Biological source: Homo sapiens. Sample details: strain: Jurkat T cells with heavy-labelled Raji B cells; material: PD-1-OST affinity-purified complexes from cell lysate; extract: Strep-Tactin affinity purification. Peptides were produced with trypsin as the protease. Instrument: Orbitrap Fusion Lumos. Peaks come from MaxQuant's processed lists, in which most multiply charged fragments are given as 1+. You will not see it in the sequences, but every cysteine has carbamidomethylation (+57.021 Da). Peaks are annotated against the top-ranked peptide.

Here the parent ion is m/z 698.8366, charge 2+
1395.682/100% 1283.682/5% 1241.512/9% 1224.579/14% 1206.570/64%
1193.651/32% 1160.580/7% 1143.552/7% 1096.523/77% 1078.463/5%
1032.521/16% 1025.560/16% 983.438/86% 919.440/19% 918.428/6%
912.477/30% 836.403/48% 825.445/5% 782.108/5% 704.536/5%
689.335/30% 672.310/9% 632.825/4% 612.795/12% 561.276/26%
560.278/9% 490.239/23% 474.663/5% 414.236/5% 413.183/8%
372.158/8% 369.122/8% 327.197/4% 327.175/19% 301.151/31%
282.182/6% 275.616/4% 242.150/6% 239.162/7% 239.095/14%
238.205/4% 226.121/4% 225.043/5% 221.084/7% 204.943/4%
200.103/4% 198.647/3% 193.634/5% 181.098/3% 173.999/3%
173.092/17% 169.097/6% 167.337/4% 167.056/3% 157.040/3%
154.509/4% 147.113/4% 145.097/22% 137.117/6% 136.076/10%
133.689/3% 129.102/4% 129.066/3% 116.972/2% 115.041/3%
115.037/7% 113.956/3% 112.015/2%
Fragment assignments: 327.18 y3+ +GDK[Label:13C(6)15N(2)], 490.24 y4+ +Y, 689.34 y6+ +QA, 983.44 y8+ +M[Oxidation]F, 1096.52 y9+ +I, 1224.58 y10+ +Q, 612.80 y10++, 173.09 b2+ +TA, 301.15 b3+ +Q, 414.24 b4+ +I, 561.28 b5+ +M[Oxidation], 836.40 b7+ +FQ, 137.12 y1-H2O+, 672.31 y6-NH3+, 919.44 y8-CH4SO+, 1032.52 y9-CH4SO+, 1160.58 y10-CH4SO+, 1206.57 y10-H2O+, 145.10 a2+, 200.10 internal AQ, 242.15 internal QI, 136.08 imm Y
Likeliest peptide: TAQIM[Oxidation]FQAYGDK[Label:13C(6)15N(2)]
ID confidence: confident, 99%
Modified residues: oxidation on M5 and a heavy SILAC label on K12 | Calculated monoisotopic mass: 1395.6584 Da | Error: +0.2 ppm | Share of listed intensity explained: 58% | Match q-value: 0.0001 | From protein: Acetyl-CoA carboxylase 1 (ACACA, Q13085) | Protein positions: 1553-1564 | Species: Homo sapiens